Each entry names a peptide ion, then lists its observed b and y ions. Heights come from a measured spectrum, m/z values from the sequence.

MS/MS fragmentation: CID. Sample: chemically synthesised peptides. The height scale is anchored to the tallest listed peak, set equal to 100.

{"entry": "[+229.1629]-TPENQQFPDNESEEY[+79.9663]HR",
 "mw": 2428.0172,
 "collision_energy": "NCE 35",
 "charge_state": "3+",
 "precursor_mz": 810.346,
 "masses": [312.18, 331.22, 428.27, 450.67, 515.19, 555.21, 557.31, 572.21, 629.72, 671.36, 678.25, 684.25, 751.78, 799.41, 900.32, 927.47, 936.86, 1001.38, 1029.37, 1049.91, 1074.54, 1127.96, 1143.41, 1171.59, 1258.44, 1286.62, 1355.49, 1400.66, 1502.56, 1529.71],
 "heights": [4, 14, 2, 6, 3, 16, 32, 36, 14, 19, 75, 14, 56, 21, 36, 63, 5, 1, 4, 8, 100, 4, 9, 1, 10, 15, 66, 1, 6, 2],
 "label": ["y2", "b1", "b2", "y6(2+)", "y7(2+)", "y3", "b3", "y8(2+)", "y9(2+)", "b4", "y10(2+)", "y4", "y11(2+)", "b5", "y6", "b6", "y14(2+)", "y15(2+)", "y7", "y16(2+)", "b7", "b16(2+)", "y8", "b8", "y9", "b9", "y10", "b10", "y11", "b11"]}

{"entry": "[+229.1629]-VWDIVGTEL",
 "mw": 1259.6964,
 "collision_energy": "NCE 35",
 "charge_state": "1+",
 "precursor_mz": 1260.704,
 "masses": [515.32, 630.34, 631.37, 743.43, 842.50, 899.52, 932.47, 1000.57, 1129.61],
 "heights": [8, 100, 4, 64, 80, 31, 2, 32, 70],
 "label": ["b2", "b3", "y6", "b4", "b5", "b6", "y8", "b7", "b8"]}

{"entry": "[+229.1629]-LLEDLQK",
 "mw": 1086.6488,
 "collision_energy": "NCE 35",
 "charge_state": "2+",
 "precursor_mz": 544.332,
 "masses": [275.17, 343.25, 388.26, 456.34, 503.28, 585.38, 632.33, 700.41, 745.41, 813.49, 941.55],
 "heights": [4, 4, 36, 7, 11, 16, 1, 100, 3, 36, 37],
 "label": ["y2", "b1", "y3", "b2", "y4", "b3", "y5", "b4", "y6", "b5", "b6"]}

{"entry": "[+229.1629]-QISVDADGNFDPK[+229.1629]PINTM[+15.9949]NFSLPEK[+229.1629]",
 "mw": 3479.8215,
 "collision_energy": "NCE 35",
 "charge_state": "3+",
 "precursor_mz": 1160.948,
 "masses": [358.23, 376.28, 471.31, 558.34, 602.37, 657.41, 715.46, 772.44, 802.49, 818.43, 843.48, 923.49, 949.56, 958.50, 997.06, 1015.53, 1028.56, 1045.59, 1063.60, 1085.58, 1103.10, 1129.57, 1209.62, 1210.63, 1262.17, 1266.64, 1276.64, 1311.68, 1319.68, 1355.20, 1383.69, 1391.66, 1412.71, 1425.72, 1440.24, 1488.72, 1505.77, 1553.28, 1635.86],
 "heights": [1, 3, 2, 2, 15, 2, 2, 12, 3, 2, 2, 10, 2, 15, 1, 3, 4, 100, 2, 2, 3, 18, 2, 1, 16, 2, 2, 1, 1, 11, 1, 65, 2, 4, 8, 2, 3, 3, 6],
 "label": ["b1", "y1", "b2", "b3", "y3", "b4", "y4", "b5", "y5", "y12(2+)", "b6", "b13(2+)", "y6", "b7", "y13(2+)", "b8", "b15(2+)", "y14(2+)", "y7", "b16(2+)", "y15(2+)", "b9", "b18(2+)", "y8", "y18(2+)", "b19(2+)", "b10", "y9", "y19(2+)", "y20(2+)", "b21(2+)", "b11", "y21(2+)", "y10", "b22(2+)", "b12", "y23(2+)", "b24(2+)", "y12"]}

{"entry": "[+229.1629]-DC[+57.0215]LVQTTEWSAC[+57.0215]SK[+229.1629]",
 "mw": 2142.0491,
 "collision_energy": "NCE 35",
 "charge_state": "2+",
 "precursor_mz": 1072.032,
 "masses": [345.20, 376.28, 463.31, 505.23, 618.31, 623.34, 694.38, 717.38, 763.38, 781.41, 845.44, 899.94, 946.49, 967.49, 1047.53, 1096.53, 1176.58, 1197.58, 1298.62, 1362.66, 1426.68, 1449.69, 1520.73, 1525.75, 1638.84, 1680.76, 1767.79, 1798.87],
 "heights": [23, 16, 22, 48, 74, 35, 34, 90, 5, 76, 78, 2, 32, 100, 16, 37, 62, 60, 81, 32, 71, 15, 9, 36, 9, 8, 5, 21],
 "label": ["b1", "y1", "y2", "b2", "b3", "y3", "y4", "b4", "y11(2+)", "y5", "b5", "y13(2+)", "b6", "y6", "b7", "y7", "b8", "y8", "y9", "b9", "y10", "b10", "b11", "y11", "y12", "b12", "b13", "y13"]}

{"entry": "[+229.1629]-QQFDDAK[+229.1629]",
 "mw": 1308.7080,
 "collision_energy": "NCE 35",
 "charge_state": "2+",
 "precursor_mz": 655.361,
 "masses": [358.23, 376.28, 412.72, 447.31, 486.29, 562.34, 633.36, 677.37, 748.38, 824.44, 863.41, 934.45, 952.49],
 "heights": [15, 20, 1, 100, 14, 39, 24, 9, 46, 11, 91, 14, 17],
 "label": ["b1", "y1", "y5(2+)", "y2", "b2", "y3", "b3", "y4", "b4", "y5", "b5", "b6", "y6"]}

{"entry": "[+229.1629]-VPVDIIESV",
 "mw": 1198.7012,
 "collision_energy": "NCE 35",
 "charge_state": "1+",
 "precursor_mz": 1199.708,
 "masses": [426.29, 525.36, 640.39, 753.47, 866.55, 871.48, 995.60, 1082.63],
 "heights": [1, 10, 100, 58, 65, 40, 99, 56],
 "label": ["b2", "b3", "b4", "b5", "b6", "y8", "b7", "b8"]}

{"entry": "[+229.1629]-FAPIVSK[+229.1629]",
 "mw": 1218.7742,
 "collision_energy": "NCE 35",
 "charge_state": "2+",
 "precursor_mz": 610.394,
 "masses": [376.28, 377.24, 448.28, 463.31, 545.33, 562.38, 658.41, 675.46, 757.48, 772.51, 843.55, 844.51],
 "heights": [10, 46, 65, 22, 2, 15, 10, 4, 10, 100, 37, 16],
 "label": ["y1", "b1", "b2", "y2", "b3", "y3", "b4", "y4", "b5", "y5", "y6", "b6"]}

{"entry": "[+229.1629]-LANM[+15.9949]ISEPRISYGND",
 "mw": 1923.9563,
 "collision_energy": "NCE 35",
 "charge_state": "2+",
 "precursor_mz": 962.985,
 "masses": [343.25, 414.29, 528.33, 788.45, 810.93, 875.49, 896.47, 921.44, 1004.53, 1137.52, 1250.60],
 "heights": [5, 5, 11, 11, 11, 5, 16, 100, 42, 16, 5],
 "label": ["b1", "b2", "b3", "b5", "b12(2+)", "b6", "b14(2+)", "y8", "b7", "y10", "y11"]}

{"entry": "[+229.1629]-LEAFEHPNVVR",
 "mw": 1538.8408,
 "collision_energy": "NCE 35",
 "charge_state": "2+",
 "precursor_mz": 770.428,
 "masses": [274.19, 343.25, 373.26, 472.30, 478.76, 487.30, 543.33, 584.35, 599.30, 633.84, 683.37, 690.40, 721.41, 819.45, 850.45, 956.50, 997.52, 1068.56, 1167.60, 1197.60, 1266.67, 1365.74],
 "heights": [1, 20, 3, 42, 8, 3, 24, 72, 2, 28, 21, 25, 100, 91, 15, 47, 23, 43, 4, 33, 6, 15],
 "label": ["y2", "b1", "y3", "b2", "b6(2+)", "y4", "b3", "y5", "y10(2+)", "b9(2+)", "b10(2+)", "b4", "y6", "b5", "y7", "b6", "y8", "y9", "b8", "y10", "b9", "b10"]}

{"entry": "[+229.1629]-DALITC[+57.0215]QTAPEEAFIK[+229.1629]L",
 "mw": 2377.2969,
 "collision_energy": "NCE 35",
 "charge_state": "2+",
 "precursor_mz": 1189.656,
 "masses": [345.20, 416.23, 489.36, 529.32, 602.44, 642.40, 743.45, 749.51, 818.43, 820.55, 903.48, 949.59, 1017.56, 1031.54, 1078.63, 1124.11, 1132.59, 1203.62, 1246.72, 1300.68, 1347.77, 1429.72, 1475.83, 1558.76, 1629.80, 1635.86, 1736.91, 1776.87, 1849.99, 1889.95, 1963.08],
 "heights": [14, 30, 30, 65, 17, 71, 30, 21, 3, 27, 20, 20, 3, 47, 5, 100, 59, 68, 61, 2, 46, 10, 16, 13, 9, 29, 59, 10, 18, 13, 5],
 "label": ["b1", "b2", "y2", "b3", "y3", "b4", "b5", "y4", "y12(2+)", "y5", "b6", "y6", "y16(2+)", "b7", "y7", "b16(2+)", "b8", "b9", "y9", "b10", "y10", "b11", "y11", "b12", "b13", "y12", "y13", "b14", "y14", "b15", "y15"]}